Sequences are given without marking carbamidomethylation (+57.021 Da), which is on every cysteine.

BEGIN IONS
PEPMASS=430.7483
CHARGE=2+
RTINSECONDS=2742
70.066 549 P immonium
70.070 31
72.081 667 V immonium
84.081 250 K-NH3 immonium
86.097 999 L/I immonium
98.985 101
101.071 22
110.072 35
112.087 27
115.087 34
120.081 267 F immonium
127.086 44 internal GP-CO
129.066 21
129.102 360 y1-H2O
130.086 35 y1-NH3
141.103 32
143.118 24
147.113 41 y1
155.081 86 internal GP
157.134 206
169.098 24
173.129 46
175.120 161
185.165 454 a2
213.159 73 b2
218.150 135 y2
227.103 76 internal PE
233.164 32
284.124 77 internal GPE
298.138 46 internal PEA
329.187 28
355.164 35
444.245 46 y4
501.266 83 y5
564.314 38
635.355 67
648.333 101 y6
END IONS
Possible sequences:
* VLFGPEAK [99%]
Precursor mass error: +2.0 ppm
Explained intensity: 82%
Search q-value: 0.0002
Order not shown by the fragments: V1-L2, P5-E6

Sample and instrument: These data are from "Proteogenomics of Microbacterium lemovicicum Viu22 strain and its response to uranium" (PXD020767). The sample was prepared from Microbacterium sp. LEw-1055. Recorded for this sample: strain: Viu22. Proteolysis: trypsin. Acquisition was done on Q Exactive HF.